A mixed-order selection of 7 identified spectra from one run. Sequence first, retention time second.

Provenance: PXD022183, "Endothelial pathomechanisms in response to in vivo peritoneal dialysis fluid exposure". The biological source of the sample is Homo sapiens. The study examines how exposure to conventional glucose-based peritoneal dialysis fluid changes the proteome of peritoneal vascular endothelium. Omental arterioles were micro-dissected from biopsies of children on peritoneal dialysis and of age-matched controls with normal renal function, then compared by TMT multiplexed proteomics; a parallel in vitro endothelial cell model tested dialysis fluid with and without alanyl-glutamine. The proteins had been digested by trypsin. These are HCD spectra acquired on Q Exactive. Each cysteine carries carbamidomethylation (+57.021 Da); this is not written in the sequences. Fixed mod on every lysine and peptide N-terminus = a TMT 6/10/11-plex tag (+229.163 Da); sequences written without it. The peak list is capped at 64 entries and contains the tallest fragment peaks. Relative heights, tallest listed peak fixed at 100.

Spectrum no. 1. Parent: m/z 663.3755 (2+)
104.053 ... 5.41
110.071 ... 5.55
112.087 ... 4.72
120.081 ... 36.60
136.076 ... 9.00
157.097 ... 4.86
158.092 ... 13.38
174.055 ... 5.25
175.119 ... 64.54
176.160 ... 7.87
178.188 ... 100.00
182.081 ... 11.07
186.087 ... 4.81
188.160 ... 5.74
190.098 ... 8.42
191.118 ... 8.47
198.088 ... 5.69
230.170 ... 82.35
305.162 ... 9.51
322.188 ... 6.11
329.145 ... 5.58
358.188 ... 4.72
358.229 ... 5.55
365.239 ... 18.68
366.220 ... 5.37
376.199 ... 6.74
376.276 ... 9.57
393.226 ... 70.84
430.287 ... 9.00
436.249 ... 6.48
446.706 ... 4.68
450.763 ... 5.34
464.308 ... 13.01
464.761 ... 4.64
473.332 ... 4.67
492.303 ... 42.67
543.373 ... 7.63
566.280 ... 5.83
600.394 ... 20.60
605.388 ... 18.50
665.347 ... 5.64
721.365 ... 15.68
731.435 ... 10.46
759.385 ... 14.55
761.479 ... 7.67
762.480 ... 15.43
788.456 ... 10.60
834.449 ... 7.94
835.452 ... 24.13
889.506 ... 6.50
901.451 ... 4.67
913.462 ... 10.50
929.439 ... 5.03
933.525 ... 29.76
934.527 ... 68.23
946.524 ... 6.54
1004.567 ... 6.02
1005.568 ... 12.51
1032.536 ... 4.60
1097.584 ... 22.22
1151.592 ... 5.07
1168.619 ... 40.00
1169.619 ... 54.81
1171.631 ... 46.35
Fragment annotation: 175.12 y1 +R | 322.19 y2 +F | 721.37 y7 | 834.45 y8 +I | 492.30 b2 +YV | 605.39 b3 +I | 761.48 b5 +GV | 933.53 b7 +GD | 1004.57 b8 +A | 158.09 y1-NH3 | 305.16 y2-NH3 | 376.20 y3-NH3 | 365.24 a1 | 464.31 a2 | 329.15 int. GVGD | 112.09 R-NH3 immonium | 120.08 F immonium | 136.08 Y immonium | 230.17 tag ion
Likeliest peptide: YVIGVGDAFR
Estimated probability: 99%
Not ruled out: none
tR = 86.6 min

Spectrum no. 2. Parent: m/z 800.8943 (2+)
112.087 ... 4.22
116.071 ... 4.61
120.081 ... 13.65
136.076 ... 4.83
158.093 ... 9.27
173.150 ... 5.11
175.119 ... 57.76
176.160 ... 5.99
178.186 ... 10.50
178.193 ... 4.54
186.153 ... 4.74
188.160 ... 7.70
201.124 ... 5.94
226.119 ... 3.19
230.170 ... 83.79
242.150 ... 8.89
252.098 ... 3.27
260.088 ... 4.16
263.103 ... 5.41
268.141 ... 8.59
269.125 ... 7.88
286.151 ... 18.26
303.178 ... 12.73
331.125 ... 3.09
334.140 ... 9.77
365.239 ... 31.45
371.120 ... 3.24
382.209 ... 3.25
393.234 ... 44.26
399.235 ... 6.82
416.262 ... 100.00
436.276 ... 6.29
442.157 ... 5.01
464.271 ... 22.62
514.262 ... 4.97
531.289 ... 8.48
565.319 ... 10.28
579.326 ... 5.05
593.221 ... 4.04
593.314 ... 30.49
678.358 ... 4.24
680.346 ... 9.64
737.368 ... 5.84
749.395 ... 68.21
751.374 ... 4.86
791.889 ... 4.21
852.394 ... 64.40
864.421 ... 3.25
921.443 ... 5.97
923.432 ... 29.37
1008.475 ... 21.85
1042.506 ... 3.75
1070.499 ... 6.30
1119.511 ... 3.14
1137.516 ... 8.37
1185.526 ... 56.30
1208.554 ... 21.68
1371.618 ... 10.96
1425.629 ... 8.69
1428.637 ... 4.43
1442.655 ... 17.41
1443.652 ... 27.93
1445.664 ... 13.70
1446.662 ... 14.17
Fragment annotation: 175.12 y1 +R | 303.18 y2 +Q | 416.26 y3 +I | 531.29 y4 +D | 678.36 y5 +F | 749.40 y6 +A | 864.42 y7 +D | 921.44 y8 +G | 1008.48 y9 +S | 1137.52 y10 +E | 1208.55 y11 +A | 393.23 b1 +Y | 464.27 b2 +A | 593.31 b3 +E | 680.35 b4 +S | 737.37 b5 +G | 852.39 b6 +D | 923.43 b7 +A | 1070.50 b8 +F | 1185.53 b9 +D | 158.09 y1-NH3 | 286.15 y2-NH3 | 399.24 y3-NH3 | 514.26 y4-NH3 | 1119.51 y10-H2O | 365.24 a1 | 436.28 a2 | 565.32 a3 | 1042.51 a8 | 791.89 precursor-H2O++ | 242.15 int. IQ | 260.09 int. SGD | 263.10 int. FD | 331.13 int. SGDA | 334.14 int. DAF | 112.09 R-NH3 immonium | 120.08 F immonium | 136.08 Y immonium | 230.17 tag ion
Likeliest peptide: YAESGDAFDIQR
Estimated probability: 99%
Not ruled out: none
tR = 65.4 min

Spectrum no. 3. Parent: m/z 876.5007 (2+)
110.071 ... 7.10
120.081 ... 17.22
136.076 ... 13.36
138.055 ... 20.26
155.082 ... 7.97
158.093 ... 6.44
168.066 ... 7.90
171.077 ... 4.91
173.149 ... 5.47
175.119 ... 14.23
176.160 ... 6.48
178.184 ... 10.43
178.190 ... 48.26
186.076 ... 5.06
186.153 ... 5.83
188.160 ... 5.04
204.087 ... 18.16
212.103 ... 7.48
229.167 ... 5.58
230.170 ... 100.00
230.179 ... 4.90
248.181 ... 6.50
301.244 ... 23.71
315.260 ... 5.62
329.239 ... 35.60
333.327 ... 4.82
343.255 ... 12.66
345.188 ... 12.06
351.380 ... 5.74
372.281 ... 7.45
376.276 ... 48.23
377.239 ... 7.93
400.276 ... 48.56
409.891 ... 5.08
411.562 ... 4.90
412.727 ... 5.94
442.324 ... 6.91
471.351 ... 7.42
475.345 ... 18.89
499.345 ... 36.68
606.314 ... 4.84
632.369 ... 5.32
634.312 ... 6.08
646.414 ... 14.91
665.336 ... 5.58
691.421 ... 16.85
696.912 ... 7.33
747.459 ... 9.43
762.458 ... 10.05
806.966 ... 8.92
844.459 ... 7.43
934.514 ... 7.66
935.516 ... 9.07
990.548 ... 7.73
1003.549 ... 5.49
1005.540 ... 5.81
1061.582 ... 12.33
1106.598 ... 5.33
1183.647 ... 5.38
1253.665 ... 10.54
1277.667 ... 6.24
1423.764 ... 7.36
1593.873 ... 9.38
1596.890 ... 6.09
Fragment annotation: 376.28 y1 +K | 475.35 y2 +V | 691.42 y4 +SE | 762.46 y5 +A | 1005.54 y7 +EN | 1106.60 y8 +T | 1253.67 y9 +F | 1423.76 y11 +AV | 329.24 b1 +V | 400.28 b2 +A | 499.35 b3 +V | 646.41 b4 +F | 747.46 b5 +T | 990.55 b7 +EN | 1061.58 b8 +A | 1277.67 b10 +SE | 301.24 a1 | 372.28 a2 | 471.35 a3 | 120.08 F immonium | 230.17 tag ion
Likeliest peptide: VAVFTENASEVK
Estimated probability: 99%
Not ruled out: none
tR = 79.4 min

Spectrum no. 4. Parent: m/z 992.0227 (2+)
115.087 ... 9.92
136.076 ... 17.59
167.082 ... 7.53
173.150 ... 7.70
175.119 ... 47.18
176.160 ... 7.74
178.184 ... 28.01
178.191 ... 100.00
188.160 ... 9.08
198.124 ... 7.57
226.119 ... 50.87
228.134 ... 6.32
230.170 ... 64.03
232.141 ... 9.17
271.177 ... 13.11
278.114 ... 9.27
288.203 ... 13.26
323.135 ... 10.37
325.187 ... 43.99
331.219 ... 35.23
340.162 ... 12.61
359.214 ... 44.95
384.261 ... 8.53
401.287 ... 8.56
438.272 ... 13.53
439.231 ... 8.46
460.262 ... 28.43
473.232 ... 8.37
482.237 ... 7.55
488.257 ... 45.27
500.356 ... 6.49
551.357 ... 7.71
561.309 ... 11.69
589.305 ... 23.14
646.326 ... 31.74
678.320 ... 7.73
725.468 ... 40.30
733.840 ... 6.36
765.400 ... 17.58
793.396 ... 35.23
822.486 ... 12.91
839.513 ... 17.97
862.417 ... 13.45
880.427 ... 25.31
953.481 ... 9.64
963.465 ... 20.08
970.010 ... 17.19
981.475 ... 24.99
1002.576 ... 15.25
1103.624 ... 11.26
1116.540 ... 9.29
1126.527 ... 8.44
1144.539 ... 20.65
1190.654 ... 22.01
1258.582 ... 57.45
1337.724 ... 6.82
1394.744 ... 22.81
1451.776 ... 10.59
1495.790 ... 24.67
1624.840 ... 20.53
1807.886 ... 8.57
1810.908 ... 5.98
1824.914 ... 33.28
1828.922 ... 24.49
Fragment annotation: 175.12 y1 +R | 288.20 y2 +I | 401.29 y3 +I | 500.36 y4 +V | 725.47 y6 +PQ | 839.51 y7 +N | 1002.58 y8 +Y | 1103.62 y9 +T | 1190.65 y10 +S | 1337.72 y11 +F | 1394.74 y12 +G | 1495.79 y13 +T | 1624.84 y14 +E | 359.21 b1 +E | 488.26 b2 +E | 589.31 b3 +T | 646.33 b4 +G | 793.40 b5 +F | 880.43 b6 +S | 981.48 b7 +T | 1144.54 b8 +Y | 1258.58 b9 +N | 271.18 y2-NH3 | 384.26 y3-NH3 | 822.49 y7-NH3 | 862.42 b6-H2O | 963.47 b7-H2O | 1126.53 b8-H2O | 331.22 a1 | 460.26 a2 | 561.31 a3 | 765.40 a5 | 953.48 a7 | 1116.54 a8 | 198.12 int. PQ-CO | 226.12 int. PQ | 228.13 int. QV | 278.11 int. YN | 325.19 int. PQV | 340.16 int. NPQ | 438.27 int. PQVI | 439.23 int. NPQV | 551.36 int. PQVII | 136.08 Y immonium | 230.17 tag ion
Likeliest peptide: EETGFSTYNPQVIIR
Estimated probability: 99%
Not ruled out: none
tR = 81.4 min

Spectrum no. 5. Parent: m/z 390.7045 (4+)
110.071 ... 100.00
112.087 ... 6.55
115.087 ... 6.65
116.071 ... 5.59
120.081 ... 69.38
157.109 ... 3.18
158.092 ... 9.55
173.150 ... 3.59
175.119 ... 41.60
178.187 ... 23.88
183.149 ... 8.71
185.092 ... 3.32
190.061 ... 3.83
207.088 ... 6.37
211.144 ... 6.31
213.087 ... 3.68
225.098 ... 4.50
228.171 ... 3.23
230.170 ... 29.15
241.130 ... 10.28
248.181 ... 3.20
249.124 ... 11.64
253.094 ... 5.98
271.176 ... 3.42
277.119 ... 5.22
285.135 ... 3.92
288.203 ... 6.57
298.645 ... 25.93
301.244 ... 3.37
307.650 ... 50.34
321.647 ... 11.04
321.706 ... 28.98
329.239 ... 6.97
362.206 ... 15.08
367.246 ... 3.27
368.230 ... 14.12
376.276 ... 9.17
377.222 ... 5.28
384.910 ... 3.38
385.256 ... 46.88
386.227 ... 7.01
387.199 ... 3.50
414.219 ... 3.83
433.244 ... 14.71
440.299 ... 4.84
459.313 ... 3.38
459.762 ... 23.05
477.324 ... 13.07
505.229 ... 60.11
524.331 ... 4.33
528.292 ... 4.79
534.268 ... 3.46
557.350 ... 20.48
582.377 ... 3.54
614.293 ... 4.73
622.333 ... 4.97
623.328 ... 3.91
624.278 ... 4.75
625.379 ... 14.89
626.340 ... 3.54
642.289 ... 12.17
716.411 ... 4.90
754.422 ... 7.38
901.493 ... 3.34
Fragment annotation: 175.12 y1 +R | 288.20 y2 +L | 385.26 y3 +P | 321.71 y5++ +TR | 386.23 y6++ +E | 459.76 y7++ +F | 528.29 y8++ +H | 505.23 b2 +CD | 642.29 b3 +H | 321.65 b3++ | 157.11 y1-H2O | 158.09 y1-NH3 | 271.18 y2-NH3 | 367.25 y3-H2O | 368.23 y3-NH3 | 524.33 y4-NH3 | 625.38 y5-NH3 | 754.42 y6-NH3 | 377.22 y6-H2O++ | 901.49 y7-NH3 | 624.28 b3-H2O | 362.21 a1 | 614.29 a3 | 183.15 int. PL-CO | 211.14 int. PL | 225.10 int. DH-CO | 249.12 int. FE-CO | 253.09 int. DH | 277.12 int. FE | 285.14 int. HF | 387.20 int. ETR | 534.27 int. FETR | 110.07 H immonium | 112.09 R-NH3 immonium | 120.08 F immonium | 230.17 tag ion
Likeliest peptide: CDHFETRPLR
Estimated probability: 99%
Not ruled out: none
tR = 39.0 min

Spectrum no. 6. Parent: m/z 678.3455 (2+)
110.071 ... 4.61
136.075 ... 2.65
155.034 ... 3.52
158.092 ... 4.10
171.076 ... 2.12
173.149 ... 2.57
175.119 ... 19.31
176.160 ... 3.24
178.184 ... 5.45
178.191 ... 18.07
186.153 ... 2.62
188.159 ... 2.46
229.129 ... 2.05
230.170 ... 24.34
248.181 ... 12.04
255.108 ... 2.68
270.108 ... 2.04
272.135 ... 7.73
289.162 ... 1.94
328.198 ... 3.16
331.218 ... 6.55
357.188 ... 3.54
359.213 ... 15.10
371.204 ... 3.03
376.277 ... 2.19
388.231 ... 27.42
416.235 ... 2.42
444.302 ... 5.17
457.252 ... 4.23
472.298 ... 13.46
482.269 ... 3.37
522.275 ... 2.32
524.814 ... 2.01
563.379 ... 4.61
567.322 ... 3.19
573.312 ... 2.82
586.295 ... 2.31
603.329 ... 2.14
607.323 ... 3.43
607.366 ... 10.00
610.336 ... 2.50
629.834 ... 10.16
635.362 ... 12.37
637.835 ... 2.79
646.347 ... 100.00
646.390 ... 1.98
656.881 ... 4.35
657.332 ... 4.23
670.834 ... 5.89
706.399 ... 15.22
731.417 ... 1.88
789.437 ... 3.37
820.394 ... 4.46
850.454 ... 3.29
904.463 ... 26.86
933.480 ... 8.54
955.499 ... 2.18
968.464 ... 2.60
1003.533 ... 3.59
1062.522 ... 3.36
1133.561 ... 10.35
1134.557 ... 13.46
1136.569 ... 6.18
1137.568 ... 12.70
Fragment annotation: 175.12 y1 +R | 289.16 y2 +N | 388.23 y3 +V | 359.21 b1 +E | 472.30 b2 +L | 635.36 b3 +Y | 706.40 b4 +A | 968.46 b6 +M[Oxidation]D | 158.09 y1-NH3 | 272.14 y2-NH3 | 371.20 y3-NH3 | 586.30 y5-CH4SO | 657.33 y6-CH4SO | 820.39 y7-CH4SO | 933.48 y8-CH4SO | 789.44 b5-CH4SO | 904.46 b6-CH4SO | 1003.53 b7-CH4SO | 331.22 a1 | 444.30 a2 | 607.37 a3 | 646.35 precursor-CH4SO++ | 136.08 Y immonium | 230.17 tag ion
Likeliest peptide: ELYAM[Oxidation]DVNR
Estimated probability: 99%
Not ruled out: none
tR = 50.7 min

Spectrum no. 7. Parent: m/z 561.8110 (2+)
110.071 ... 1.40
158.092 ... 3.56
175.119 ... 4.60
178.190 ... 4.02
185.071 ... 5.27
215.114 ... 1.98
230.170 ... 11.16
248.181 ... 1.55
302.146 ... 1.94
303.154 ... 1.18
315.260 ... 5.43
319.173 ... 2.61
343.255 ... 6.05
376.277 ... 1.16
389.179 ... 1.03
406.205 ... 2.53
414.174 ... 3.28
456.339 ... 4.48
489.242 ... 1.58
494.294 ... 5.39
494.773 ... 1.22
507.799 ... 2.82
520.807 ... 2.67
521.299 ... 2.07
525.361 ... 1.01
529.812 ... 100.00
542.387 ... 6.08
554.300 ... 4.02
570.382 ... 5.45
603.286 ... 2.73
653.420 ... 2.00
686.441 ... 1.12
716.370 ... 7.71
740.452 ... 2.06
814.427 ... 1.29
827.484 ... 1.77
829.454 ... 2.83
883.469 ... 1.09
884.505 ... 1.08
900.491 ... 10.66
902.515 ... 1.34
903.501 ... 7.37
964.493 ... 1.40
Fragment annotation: 175.12 y1 +R | 319.17 y3 +SG | 406.21 y4 +S | 343.26 b1 +I | 456.34 b2 +L | 570.38 b3 +N | 158.09 y1-NH3 | 215.11 y2-NH3 | 302.15 y3-NH3 | 389.18 y4-NH3 | 489.24 y5-CH4SO | 603.29 y6-CH4SO | 716.37 y7-CH4SO | 653.42 b4-CH4SO | 740.45 b5-CH4SO | 827.48 b6-CH4SO | 884.51 b7-CH4SO | 315.26 a1 | 542.39 a3 | 529.81 precursor-CH4SO++ | 230.17 tag ion
Likeliest peptide: ILNM[Oxidation]SSGR
Estimated probability: 99%
Not ruled out: none
tR = 46.7 min